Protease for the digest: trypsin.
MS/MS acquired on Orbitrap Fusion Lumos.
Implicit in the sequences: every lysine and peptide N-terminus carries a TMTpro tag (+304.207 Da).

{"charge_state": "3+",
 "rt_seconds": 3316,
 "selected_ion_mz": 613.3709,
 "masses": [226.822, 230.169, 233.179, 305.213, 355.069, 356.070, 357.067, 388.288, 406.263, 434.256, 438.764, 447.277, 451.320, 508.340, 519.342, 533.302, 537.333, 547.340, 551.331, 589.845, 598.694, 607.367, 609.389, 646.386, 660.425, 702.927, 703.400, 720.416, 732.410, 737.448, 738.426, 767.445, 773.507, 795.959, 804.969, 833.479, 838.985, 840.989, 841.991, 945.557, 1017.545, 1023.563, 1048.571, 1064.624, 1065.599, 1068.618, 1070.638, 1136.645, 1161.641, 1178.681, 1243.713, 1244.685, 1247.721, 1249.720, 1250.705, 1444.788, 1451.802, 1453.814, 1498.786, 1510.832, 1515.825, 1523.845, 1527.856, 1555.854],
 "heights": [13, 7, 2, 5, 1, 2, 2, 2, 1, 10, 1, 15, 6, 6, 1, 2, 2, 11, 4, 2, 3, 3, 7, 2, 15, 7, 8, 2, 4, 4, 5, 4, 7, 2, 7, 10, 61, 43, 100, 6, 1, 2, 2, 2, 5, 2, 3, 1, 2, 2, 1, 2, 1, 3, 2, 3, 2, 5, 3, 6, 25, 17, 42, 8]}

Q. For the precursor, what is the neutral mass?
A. Neutral mass: 1837.091 Da; formula: (m/z − 1.00728) × 3.

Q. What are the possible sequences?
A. ELIIGDRQTGK
Match confidence: 99%
Close rivals: n/a

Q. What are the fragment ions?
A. 305.213 = whole tag; 406.263 = a1; 434.256 = b1; 438.764 = y5-NH3^2; 447.277 = y5^2; 451.320 = y1; 508.340 = y2; 519.342 = a2; 533.302 = y7^2; 547.340 = b2; 551.331 = b7^2; 589.845 = y8^2; 607.367 = precursor-H2O^3; 609.389 = y3; 646.386 = y9^2; 660.425 = b3; 702.927 = y10^2; 720.416 = y4-NH3; 737.448 = y4; 773.507 = b4; 945.557 = b6; 1048.571 = y7-NH3; 1065.599 = y7; 1178.681 = y8